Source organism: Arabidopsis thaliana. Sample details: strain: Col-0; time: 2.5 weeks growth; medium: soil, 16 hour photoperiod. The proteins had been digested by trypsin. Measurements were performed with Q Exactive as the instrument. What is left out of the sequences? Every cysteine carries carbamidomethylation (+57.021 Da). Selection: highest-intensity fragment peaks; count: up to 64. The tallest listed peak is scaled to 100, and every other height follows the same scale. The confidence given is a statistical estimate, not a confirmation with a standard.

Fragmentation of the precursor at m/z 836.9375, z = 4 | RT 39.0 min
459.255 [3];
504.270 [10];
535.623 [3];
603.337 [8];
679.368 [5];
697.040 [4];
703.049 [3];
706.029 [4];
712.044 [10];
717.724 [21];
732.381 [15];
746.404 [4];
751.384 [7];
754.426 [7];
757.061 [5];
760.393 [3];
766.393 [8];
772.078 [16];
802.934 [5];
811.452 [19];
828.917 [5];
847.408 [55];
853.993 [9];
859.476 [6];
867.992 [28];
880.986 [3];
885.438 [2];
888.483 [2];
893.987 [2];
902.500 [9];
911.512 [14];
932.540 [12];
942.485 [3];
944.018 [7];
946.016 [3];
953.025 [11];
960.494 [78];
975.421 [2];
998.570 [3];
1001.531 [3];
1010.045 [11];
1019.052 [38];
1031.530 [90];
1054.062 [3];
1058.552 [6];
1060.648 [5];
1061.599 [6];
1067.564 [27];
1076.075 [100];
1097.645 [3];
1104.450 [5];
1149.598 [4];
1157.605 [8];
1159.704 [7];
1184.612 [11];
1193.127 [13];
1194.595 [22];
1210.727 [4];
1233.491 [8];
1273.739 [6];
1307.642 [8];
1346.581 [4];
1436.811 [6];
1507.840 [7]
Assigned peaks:
1076.075 b19(2+)
1031.530 y9
960.494 y8
847.408 y7
1019.052 b18(2+)
867.992 b15(2+)
1067.564 b19-NH3(2+)
1194.595 y10
717.724 b19(3+)
811.452 b14(2+)
772.078 b20(3+)
732.381 y6
911.512 b16(2+)
1193.127 b21(2+)
932.540 b8
1184.612 b21-NH3(2+)
953.025 b17-H2O(2+)
1010.045 b18-H2O(2+)
504.270 y4
902.500 b16-H2O(2+)
603.337 y5
1157.605 b20(2+)
1307.642 y23-NH3(2+)
1159.704 b10
1507.840 b13
754.426 b13(2+)
1273.739 b11
859.476 b15-NH3(2+)
1436.811 b12
802.934 b14-NH3(2+)
942.485 y8-H2O
Peptide call: YPVVVRFAKVNYANISTNNYALDEVEEVK, probability 0.99
PTMs: none | Molecular formula: C152H234N38O47 | Calculated monoisotopic mass: 3343.7089 Da | Precursor error: +3.6 ppm | Neutral mass: 3343.721 Da | Residues whose order the peaks leave open: Y1-A8, K9-V10, T17-N18, E26-K29